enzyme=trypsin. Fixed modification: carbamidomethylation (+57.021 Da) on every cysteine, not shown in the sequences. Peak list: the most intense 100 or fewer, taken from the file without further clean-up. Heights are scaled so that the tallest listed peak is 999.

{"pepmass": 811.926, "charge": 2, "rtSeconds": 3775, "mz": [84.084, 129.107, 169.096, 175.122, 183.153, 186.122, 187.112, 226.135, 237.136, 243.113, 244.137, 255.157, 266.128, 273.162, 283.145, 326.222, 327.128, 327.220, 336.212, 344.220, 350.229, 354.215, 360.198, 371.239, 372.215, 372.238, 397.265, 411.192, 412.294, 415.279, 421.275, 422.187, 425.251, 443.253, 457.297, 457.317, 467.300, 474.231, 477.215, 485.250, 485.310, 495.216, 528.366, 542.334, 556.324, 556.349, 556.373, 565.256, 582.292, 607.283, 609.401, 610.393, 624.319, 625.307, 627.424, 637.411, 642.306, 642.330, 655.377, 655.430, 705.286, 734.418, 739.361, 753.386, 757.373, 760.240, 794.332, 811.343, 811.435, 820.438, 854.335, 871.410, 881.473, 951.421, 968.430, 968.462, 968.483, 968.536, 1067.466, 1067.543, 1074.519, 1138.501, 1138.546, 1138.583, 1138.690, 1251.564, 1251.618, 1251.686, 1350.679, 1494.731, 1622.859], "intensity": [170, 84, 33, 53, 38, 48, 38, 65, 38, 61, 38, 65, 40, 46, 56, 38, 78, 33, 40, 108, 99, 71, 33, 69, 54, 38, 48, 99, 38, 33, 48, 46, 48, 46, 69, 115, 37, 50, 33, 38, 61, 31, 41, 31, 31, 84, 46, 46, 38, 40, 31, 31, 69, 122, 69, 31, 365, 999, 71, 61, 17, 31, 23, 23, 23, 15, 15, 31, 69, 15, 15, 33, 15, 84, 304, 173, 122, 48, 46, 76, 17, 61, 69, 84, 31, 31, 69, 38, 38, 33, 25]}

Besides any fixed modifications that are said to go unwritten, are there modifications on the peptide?
None.

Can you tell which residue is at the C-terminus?
Arginine, symbol R.

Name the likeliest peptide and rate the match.
KGSVIAVPNDPANQGR (very high, 99%)

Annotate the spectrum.
169.10,b(2)-NH3
175.12,y(1)
186.12,b(2)
273.16,b(3)
354.22,b(4)-H2O
360.20,y(3)
425.25,b(9)-NH3++
457.32,a(5)
467.30,b(5)-H2O
485.31,b(5)
556.35,b(6)
625.31,y(6)-NH3
627.42,a(7)
637.41,b(7)-H2O
642.33,y(6)
655.43,b(7)
739.36,y(7)-H2O
757.37,y(7)
871.41,y(8)
951.42,y(9)-NH3
968.46,y(9)
1067.54,y(10)
1138.55,y(11)

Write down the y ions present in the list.
y1, y3, y6, y7, y8, y9, y10 and y11.